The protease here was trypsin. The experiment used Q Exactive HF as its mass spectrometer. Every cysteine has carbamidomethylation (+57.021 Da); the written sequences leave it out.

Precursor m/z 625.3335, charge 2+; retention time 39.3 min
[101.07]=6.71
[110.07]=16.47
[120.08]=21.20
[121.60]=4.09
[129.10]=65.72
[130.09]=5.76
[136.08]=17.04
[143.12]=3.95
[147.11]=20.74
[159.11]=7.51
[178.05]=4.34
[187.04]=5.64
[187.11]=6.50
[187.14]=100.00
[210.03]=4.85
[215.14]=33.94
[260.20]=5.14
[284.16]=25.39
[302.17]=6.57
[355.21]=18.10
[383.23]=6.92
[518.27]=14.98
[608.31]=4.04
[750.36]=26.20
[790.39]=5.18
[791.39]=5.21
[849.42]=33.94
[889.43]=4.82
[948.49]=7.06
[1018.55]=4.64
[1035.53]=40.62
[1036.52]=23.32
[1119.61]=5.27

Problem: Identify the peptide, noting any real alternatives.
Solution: TLSVVTMYHAK [99%]

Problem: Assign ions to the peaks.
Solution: 147.11 = y1, 355.21 = y3, 518.27 = y4, 750.36 = y6, 849.42 = y7, 948.49 = y8, 1035.53 = y9, 215.14 = b2, 302.17 = b3, 129.10 = y1-H2O, 130.09 = y1-NH3, 284.16 = b3-H2O, 383.23 = b4-H2O, 187.14 = a2, 159.11 = internal-SV-CO, 187.11 = internal-SV, 110.07 = imm. H, 136.08 = imm. Y